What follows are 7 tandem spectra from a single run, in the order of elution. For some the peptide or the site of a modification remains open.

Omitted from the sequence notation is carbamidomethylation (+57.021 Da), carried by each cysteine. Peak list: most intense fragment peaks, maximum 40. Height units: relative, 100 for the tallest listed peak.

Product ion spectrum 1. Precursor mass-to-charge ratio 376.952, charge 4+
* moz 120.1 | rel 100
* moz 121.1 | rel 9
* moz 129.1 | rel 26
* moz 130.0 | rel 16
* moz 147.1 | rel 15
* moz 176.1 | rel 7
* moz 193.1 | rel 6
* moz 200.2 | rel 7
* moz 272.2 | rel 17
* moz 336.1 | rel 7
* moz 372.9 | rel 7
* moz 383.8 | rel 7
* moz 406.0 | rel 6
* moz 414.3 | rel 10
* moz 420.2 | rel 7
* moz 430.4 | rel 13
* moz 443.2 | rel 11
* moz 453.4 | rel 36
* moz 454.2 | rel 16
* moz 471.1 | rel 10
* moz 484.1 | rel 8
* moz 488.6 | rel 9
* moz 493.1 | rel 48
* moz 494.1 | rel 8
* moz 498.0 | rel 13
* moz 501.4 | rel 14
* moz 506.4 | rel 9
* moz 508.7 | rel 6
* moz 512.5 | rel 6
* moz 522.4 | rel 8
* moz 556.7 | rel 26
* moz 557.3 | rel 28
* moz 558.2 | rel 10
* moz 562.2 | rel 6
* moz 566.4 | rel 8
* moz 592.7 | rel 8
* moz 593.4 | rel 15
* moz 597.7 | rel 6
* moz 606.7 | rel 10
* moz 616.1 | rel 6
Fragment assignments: none made
Candidate sequences: unknown

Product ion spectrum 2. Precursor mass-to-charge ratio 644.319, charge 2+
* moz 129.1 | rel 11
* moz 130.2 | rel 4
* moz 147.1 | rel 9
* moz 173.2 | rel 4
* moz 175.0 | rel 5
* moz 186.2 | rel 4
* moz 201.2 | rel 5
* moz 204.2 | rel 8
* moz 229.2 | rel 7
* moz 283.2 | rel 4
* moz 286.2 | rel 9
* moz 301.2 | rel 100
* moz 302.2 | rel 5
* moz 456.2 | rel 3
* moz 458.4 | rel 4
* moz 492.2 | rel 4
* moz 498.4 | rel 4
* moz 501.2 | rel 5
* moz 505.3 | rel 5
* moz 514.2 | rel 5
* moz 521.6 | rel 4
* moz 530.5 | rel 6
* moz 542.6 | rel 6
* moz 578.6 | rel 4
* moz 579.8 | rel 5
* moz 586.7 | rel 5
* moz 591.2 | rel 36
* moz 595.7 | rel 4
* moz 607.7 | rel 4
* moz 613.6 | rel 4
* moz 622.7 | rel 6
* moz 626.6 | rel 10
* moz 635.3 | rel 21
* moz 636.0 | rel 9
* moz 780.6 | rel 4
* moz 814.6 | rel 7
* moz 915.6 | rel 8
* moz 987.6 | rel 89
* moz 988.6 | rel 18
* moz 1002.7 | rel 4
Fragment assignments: none made
Candidate sequences: no confident match

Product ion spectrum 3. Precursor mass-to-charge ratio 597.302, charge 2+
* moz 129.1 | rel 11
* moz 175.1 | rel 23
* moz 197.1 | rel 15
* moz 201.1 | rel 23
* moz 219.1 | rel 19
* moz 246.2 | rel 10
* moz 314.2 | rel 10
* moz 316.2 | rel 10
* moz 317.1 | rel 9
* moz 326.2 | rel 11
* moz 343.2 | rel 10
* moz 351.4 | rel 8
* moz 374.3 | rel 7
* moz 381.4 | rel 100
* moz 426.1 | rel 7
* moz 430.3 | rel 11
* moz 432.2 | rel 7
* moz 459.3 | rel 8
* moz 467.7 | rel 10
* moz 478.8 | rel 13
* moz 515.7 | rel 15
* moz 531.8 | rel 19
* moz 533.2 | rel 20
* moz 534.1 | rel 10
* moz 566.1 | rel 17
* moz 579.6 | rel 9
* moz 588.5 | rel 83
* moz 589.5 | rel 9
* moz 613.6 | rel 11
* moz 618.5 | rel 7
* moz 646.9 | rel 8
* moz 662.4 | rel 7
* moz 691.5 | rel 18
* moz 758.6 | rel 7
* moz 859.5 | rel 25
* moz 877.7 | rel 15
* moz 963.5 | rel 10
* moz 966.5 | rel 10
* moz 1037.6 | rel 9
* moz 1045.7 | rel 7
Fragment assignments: y6 2+ 381.4; precursor-H2O 2+ 588.5; y7-NH3 859.5; y1 175.1; b2-H2O 201.1; y9 2+ 531.8; b2 219.1; y3 430.3; y2-NH3 314.2; y9-NH3 1045.7
Candidate sequences: {"MSVDETTVRR": 0.90}
Monoisotopic mass: 1192.5870 Da
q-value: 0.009
Protein match: Aspartyl/glutamyl-tRNA(Asn/Gln) amidotransferase subunit C (gatC, A9W747)

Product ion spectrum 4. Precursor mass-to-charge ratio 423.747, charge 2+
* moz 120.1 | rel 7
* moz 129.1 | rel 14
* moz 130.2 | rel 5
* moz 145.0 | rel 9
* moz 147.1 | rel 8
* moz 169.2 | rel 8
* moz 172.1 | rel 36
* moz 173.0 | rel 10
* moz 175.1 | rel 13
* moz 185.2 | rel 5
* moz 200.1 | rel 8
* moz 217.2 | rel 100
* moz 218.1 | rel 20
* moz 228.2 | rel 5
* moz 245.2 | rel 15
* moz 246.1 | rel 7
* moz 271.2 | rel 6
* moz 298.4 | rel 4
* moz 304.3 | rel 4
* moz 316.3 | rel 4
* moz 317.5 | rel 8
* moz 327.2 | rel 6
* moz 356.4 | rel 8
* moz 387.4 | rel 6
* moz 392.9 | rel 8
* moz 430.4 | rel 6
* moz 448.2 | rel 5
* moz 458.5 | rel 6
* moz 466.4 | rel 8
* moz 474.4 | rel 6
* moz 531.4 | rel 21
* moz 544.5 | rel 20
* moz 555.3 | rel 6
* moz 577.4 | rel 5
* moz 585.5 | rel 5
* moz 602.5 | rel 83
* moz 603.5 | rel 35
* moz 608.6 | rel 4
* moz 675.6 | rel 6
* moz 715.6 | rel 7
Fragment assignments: a2 217.2; y6 602.5; y6 isotope 603.5; y5 531.4; b2 245.2; y1 175.1; y7 715.6; y3 387.4; y4 474.4; y2-NH3 271.2; b3 316.3
Candidate sequences: {"MIAGSVIR": 0.98}
Monoisotopic mass: 845.4793 Da
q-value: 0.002
Protein match: Uncharacterized protein (BK022_19720, A0A1S1P235)

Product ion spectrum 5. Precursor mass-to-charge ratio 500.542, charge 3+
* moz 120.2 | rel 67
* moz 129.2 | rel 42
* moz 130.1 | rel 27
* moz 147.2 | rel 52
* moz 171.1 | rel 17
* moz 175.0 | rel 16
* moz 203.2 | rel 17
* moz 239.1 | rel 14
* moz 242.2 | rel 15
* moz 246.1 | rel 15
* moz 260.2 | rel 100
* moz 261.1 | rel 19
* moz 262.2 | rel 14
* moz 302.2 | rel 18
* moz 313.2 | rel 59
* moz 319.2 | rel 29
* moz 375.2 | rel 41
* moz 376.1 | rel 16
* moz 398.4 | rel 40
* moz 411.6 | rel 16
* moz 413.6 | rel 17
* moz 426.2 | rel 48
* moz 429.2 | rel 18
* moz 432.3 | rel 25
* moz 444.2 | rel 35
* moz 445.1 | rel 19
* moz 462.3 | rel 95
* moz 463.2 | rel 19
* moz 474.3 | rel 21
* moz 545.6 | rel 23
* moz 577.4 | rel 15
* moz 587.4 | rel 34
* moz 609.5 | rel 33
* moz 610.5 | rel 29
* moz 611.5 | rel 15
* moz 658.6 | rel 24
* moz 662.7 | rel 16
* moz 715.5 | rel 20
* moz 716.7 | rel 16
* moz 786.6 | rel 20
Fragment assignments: none made
Candidate sequences: no reliable match

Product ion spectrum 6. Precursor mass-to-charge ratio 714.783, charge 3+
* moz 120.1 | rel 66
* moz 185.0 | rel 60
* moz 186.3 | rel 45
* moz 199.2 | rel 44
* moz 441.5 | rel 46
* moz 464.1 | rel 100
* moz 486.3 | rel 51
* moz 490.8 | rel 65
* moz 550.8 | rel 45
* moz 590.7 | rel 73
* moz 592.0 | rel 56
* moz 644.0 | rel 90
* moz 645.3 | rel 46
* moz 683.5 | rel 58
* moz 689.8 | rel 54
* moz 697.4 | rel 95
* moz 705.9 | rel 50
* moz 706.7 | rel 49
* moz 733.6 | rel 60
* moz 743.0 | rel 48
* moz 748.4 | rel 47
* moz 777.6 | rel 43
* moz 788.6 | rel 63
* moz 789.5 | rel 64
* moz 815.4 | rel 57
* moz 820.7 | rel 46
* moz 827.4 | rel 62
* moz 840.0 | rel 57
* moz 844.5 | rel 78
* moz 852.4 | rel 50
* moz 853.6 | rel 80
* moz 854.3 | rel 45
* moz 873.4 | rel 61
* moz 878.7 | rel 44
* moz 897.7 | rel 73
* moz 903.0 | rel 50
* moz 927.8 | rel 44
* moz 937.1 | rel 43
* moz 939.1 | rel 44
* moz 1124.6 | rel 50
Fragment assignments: none made
Candidate sequences: unknown

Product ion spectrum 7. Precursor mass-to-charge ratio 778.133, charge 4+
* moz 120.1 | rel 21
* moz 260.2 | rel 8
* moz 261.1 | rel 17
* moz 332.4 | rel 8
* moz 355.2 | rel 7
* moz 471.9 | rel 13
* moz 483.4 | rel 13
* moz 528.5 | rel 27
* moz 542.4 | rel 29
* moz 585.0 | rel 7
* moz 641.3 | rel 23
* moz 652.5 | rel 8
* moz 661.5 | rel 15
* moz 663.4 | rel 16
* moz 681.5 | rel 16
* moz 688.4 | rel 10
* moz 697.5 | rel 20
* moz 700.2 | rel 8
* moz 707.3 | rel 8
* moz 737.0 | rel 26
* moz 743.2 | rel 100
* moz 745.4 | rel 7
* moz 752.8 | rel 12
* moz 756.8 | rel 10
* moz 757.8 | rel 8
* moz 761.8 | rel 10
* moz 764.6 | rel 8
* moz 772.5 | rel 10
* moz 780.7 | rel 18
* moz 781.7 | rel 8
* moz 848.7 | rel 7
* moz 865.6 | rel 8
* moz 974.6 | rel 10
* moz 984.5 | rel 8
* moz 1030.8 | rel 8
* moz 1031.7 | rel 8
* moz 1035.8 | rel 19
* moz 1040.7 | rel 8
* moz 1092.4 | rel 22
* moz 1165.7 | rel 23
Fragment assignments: none made
Candidate sequences: no confident match

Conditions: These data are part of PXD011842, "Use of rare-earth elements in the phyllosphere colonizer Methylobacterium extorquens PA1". Sample organism: Methylorubrum extorquens PA1. Recorded for this sample: strain: PA1; material: bacterial cells. The peptides result from digestion with trypsin. Tandem mass spectra were obtained on Orbitrap Fusion by means of HCD fragmentation. Fragment masses are of low resolution, good to about 0.5 m/z.